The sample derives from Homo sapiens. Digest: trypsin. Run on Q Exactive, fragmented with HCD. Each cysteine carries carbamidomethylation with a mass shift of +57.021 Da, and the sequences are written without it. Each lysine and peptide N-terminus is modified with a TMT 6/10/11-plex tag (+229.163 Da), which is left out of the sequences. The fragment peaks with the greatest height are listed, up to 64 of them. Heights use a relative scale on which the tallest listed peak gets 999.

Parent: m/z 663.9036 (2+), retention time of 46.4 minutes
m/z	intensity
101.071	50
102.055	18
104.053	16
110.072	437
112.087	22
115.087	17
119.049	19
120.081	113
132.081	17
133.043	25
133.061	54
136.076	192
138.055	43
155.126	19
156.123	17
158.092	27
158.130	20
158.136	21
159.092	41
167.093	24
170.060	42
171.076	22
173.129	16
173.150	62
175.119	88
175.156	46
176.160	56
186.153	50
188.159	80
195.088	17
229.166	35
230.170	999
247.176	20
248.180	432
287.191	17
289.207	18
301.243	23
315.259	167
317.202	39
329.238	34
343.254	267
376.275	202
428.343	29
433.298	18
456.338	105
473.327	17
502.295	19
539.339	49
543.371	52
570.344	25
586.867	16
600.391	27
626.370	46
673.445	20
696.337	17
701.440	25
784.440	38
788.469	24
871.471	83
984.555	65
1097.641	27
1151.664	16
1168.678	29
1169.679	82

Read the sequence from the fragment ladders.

Given a precursor m/z of 663.9036 and a charge of 2+, the neutral mass equals 1325.793 Da.

y series from the C-terminal end, starting value H2O + H+ (19.018):
y1 376.275: +357.257 = K(+229.16)
y2 539.339: +163.064 = Y
y3 626.370: +87.031 = S
y5 784.440: +158.070 = perhaps A + S, or G + T (order unknown)
y6 871.471: +87.031 = S
y7 984.555: +113.084 = L/I
Gap between the last y ion and the whole peptide (MH+): 342.24 = L/I with the terminal +229.16

b ions read from the N-terminal end; the starting point is a proton (1.007):
b1 343.254: +342.247 = L/I with the terminal +229.16
b2 456.338: +113.084 = L/I
b3 543.371: +87.033 = S
b4 600.391: +57.020 = G
b5 701.440: +101.049 = T
b6 788.469: +87.029 = S
Whole peptide (MH+, less water) minus the last b ion: 520.32 = perhaps K(+229.16) + Y (order unknown)

Assigned peptide LLSGTSYK, theoretical mass 1325.796 Da. The steps do not tell L from I, so the letters chosen there are not shown by the ladders.

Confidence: very strong
Fragment ions: 136.076 immonium Y; 230.170 whole tag; 315.259 a1; 343.254 b1; 376.275 y1; 428.343 a2; 456.338 b2; 539.339 y2; 543.371 b3; 600.391 b4; 626.370 y3; 673.445 a5; 701.440 b5; 784.440 y5; 788.469 b6; 871.471 y6; 984.555 y7